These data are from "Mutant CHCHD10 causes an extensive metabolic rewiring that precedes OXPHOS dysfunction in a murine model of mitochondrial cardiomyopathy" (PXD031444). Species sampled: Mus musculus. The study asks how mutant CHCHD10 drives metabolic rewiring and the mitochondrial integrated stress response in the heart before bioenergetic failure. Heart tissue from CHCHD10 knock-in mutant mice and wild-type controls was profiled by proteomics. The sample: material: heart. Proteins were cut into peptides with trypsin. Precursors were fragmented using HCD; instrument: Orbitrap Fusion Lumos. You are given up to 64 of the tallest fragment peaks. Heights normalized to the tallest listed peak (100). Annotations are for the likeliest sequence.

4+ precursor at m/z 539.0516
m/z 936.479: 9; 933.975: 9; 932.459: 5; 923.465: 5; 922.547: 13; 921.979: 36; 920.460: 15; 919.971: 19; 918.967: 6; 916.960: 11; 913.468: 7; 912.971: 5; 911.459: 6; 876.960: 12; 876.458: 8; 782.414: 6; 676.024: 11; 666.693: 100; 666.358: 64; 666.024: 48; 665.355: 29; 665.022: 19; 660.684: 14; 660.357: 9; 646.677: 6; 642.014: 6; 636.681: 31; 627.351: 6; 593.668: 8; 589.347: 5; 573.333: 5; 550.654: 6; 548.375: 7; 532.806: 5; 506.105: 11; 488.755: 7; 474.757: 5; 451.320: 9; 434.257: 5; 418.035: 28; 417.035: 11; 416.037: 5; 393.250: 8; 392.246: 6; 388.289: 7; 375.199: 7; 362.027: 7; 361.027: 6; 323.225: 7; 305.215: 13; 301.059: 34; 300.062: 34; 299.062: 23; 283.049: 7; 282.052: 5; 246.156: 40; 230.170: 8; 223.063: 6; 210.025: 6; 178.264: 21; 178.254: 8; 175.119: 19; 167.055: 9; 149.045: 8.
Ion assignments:
246.156  y2+
636.681  b10+++
175.119  y1+
305.215  cleaved tag
660.357  b11+++
593.668  b9+++
488.755  b5++
375.199  y3+
550.654  b8+++
782.414  y10++
589.347  y7++
434.257  b1+
532.806  y6++
573.333  b2-NH3+
Rank 1: (tmtpro)-EREQELQK(tmtpro)EEAR
Probability correct: 99%
PTMs: a TMTpro tag on the N-terminus and a TMTpro tag on K8; Calculated mass: 2152.1733 Da; Mass error: +1.8 ppm; Backbone bonds with an ion: 8 of 11; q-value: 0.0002; Measured neutral mass: 2152.177 Da